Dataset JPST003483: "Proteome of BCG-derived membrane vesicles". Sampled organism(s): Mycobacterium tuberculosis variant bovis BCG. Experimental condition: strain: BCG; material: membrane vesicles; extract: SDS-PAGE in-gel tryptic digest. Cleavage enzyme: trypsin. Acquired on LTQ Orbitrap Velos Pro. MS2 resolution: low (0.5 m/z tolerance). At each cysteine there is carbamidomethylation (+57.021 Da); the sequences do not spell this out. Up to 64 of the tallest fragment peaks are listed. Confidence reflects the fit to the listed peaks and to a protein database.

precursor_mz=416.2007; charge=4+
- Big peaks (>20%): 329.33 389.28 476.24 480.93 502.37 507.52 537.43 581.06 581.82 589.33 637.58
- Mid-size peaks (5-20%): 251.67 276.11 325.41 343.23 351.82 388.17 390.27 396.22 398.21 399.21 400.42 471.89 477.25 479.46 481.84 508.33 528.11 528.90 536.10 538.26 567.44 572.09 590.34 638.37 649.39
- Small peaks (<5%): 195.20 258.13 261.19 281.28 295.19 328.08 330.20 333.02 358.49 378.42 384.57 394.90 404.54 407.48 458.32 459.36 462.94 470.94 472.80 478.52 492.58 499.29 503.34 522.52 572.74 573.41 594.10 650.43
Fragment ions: -
Assignment: unidentified